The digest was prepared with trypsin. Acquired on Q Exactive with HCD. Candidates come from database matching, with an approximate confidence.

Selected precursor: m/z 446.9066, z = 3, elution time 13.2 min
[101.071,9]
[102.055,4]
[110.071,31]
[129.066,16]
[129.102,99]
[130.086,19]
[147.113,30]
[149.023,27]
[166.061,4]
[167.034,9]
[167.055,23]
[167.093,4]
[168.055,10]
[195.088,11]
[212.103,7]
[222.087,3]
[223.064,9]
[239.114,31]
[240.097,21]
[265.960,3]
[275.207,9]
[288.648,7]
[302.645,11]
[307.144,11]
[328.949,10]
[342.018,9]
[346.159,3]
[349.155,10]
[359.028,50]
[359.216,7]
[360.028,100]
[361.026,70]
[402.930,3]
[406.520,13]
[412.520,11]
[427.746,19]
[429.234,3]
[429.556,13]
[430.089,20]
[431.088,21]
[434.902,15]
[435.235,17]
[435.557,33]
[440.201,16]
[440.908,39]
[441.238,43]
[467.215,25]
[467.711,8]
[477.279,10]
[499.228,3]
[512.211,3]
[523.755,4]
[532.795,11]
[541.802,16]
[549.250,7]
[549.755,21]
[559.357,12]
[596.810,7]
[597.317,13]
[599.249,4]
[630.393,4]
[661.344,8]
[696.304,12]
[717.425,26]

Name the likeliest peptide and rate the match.
QQEVHSAGNIKK [90%]

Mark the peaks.
ion	m/z
a1	101.071
imm(E)	102.055
imm(H)	110.071
y1-H2O	129.102
y1-NH3	130.086
y1	147.113
b2-H2O	239.114
b2-NH3	240.097
y2	275.207
b5-H2O^2	302.645
b6-H2O^2	346.159
y7^2	359.216
y8^2	427.746
precursor-H2O^3	440.908
precursor-NH3^3	441.238
b9-H2O^2	467.215
y9^2	477.279
b10-H2O^2	523.755
y10-H2O^2	532.795
y10^2	541.802
y5	559.357
b11^2	596.810
y11-NH3^2	597.317
y6	630.393
y7	717.425